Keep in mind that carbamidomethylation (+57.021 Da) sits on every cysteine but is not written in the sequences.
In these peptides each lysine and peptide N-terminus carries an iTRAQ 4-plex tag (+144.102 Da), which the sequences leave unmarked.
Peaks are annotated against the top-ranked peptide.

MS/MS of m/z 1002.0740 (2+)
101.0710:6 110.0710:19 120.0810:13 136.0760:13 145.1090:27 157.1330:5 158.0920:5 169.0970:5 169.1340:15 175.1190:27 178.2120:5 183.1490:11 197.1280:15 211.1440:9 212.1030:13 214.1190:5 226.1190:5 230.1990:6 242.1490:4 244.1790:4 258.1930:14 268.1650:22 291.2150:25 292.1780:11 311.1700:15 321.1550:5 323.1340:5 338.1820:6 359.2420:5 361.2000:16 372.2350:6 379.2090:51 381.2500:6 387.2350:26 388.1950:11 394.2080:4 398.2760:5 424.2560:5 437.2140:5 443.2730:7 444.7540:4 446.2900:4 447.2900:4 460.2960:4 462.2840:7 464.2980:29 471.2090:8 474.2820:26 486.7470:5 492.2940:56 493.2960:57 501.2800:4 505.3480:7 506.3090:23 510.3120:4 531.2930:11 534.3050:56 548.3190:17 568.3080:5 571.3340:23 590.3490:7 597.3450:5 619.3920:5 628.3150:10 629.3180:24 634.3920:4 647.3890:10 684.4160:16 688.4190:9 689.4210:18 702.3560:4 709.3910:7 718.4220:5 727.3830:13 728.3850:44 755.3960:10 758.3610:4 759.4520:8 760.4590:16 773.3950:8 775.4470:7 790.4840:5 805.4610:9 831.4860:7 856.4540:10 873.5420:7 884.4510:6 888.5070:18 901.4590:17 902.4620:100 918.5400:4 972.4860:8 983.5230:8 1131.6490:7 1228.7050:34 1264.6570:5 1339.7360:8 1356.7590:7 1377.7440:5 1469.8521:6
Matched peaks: 175.1190 -> y1 +R, 338.1820 -> y2 +Y, 548.3190 -> y4 +PI, 718.4220 -> y6 +GI, 805.4610 -> y7 +S, 918.5400 -> y8 +I, 1131.6490 -> y10 +NV, 1228.7050 -> y11 +P, 1356.7590 -> y12 +Q, 1469.8521 -> y13 +I, 258.1930 -> b1 +L, 387.2350 -> b2 +E, 534.3050 -> b3 +F, 647.3890 -> b4 +I, 775.4470 -> b5 +Q, 158.0920 -> y1-NH3, 321.1550 -> y2-NH3, 531.2930 -> y4-NH3, 1339.7360 -> y12-NH3, 230.1990 -> a1, 359.2420 -> a2, 506.3090 -> a3, 619.3920 -> a4, 268.1650 -> internal-GIP, 311.1700 -> internal-PNV, 381.2500 -> internal-GIPI, 424.2560 -> internal-PNVI, 568.3080 -> internal-PNVISG, 101.0710 -> immonium Q, 120.0810 -> immonium F, 136.0760 -> immonium Y, 145.1090 -> cleaved tag
Assignment: LEFIQPNVISGIPIYR
Reliability: near certain, 99%
Theoretical neutral mass: 2002.1373 Da
Precursor mass error: -1.9 ppm
Matched intensity: 31%
Bond coverage: 12 of 15
Species: Mus musculus

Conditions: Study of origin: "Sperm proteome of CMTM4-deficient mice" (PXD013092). The material is from Mus musculus. Conditions of this sample: material: sperm; itraq mix: Cmtm4 knockout and wild type. The sample was digested using trypsin. Spectra from Q Exactive.